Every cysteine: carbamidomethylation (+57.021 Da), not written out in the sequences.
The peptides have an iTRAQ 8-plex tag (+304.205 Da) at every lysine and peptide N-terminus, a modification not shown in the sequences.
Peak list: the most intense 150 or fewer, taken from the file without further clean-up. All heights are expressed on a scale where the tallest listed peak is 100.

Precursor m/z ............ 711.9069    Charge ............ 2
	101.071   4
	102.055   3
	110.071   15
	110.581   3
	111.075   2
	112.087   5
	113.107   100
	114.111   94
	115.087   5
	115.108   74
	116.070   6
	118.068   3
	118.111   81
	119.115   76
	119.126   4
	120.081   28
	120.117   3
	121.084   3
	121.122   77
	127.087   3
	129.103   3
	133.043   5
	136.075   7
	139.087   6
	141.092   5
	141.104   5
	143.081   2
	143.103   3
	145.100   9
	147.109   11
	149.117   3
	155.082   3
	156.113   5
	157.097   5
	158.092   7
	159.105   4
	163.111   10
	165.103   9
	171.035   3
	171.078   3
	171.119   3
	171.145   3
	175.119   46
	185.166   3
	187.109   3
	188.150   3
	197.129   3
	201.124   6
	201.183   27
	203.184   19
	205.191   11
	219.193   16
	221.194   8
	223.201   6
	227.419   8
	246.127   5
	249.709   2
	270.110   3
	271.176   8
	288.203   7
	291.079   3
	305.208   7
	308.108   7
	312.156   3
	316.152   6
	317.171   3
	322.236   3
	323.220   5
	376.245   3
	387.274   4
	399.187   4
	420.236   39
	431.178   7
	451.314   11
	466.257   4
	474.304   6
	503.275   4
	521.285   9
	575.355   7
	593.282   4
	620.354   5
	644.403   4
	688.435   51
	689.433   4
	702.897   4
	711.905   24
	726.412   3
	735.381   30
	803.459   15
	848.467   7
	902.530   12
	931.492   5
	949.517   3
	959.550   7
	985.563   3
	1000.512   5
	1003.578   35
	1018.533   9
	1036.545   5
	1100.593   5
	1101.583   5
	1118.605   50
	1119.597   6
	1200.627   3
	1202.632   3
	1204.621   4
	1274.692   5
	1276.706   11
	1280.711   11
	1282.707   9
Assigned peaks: y1 +R at 175.12 | y2 +L at 288.20 | y3 +V at 387.27 | y4 +S at 474.30 | y5 +T at 575.36 | y6 +L at 688.44 | y7 +D at 803.46 | y8 +V at 902.53 | y9 +T at 1003.58 | b1 +D at 420.24 | b2 +T at 521.29 | b3 +V at 620.35 | b4 +D at 735.38 | b5 +L at 848.47 | b6 +T at 949.52 | b7 +S at 1036.55 | y1-NH3 at 158.09 | y2-NH3 at 271.18 | y9-H2O at 985.56 | b2-H2O at 503.28 | b7-H2O at 1018.53 | p-H2O++ at 702.90 | p++ at 711.91 | int(SV) at 187.11 | int(TV) at 201.12 | int(TVD) at 316.15 | immonium R-NH3 at 112.09 | reporter at 113.11 | reporter at 114.11 | reporter at 115.11 | reporter at 118.11 | reporter at 119.12 | reporter at 120.12 | reporter at 121.12 | y6 13C at 689.43
Proposed sequence: DTVDLTSVLR
Confidence in the match: secure
Other candidates: none found
Molecular formula: C54[13C]7H107N16[15N]O21; Calculated monoisotopic mass: 1421.8033 Da; Intensity explained: 63%; Bond coverage: 9 of 9; Protein: ADP-ribosylhydrolase ARH3 (ADPRS, A0A452E8X2); Location: 48-57; Observed mass: 1421.799 Da; Order not fixed by the main ion series: none

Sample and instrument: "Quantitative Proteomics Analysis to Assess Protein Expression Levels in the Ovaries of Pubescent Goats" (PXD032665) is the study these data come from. Organism(s): Capra hircus. Recorded for this sample: strain: Anhui white goat; material: ovary; itraq mix: prepubertal and pubertal ovaries. Proteolysis: trypsin. Run on Q Exactive HF.